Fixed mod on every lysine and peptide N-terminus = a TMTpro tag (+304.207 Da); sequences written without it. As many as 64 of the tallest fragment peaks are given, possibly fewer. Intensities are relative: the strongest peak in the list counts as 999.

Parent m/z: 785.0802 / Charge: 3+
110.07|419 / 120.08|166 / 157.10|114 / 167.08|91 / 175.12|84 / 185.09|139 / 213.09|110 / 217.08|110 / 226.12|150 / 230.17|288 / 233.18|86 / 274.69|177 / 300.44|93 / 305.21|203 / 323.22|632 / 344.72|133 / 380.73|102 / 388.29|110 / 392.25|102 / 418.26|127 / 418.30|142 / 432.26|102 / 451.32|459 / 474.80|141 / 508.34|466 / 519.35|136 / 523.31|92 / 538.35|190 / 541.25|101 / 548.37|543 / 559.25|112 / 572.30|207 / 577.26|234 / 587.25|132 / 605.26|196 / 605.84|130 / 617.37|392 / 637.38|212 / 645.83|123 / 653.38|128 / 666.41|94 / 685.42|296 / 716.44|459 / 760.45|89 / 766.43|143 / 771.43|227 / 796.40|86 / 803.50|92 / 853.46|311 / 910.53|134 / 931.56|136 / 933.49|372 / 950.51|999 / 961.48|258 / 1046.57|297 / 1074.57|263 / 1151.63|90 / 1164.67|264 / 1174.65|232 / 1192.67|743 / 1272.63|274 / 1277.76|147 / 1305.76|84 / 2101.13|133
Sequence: AQAATWANDGLDAEPSK (confidence 60%)
Observed mass: 2352.219 Da
Fragment ions:
451.32  y1 +K
538.35  y2 +S
950.51  y6
933.49  y6-NH3
1046.57  y7-NH3
1272.63  b10-H2O
305.21  whole tag

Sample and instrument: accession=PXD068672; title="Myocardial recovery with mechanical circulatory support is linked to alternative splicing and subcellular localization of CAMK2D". The biological source of the sample is Homo sapiens. The study looks for molecular signatures of myocardial recovery after left ventricular assist device (LVAD) support in heart failure. Paired pre- and post-LVAD left ventricular samples from responders and non-responders, plus non-failing control hearts, were profiled by TMTpro quantitative proteomics and phosphoproteomics. The sample: material: left ventricular myocardium. The digest was prepared with trypsin. Acquired on Q Exactive HF-X. Processing: isotope clusters collapsed and converted to charge 1; other peaks left as measured.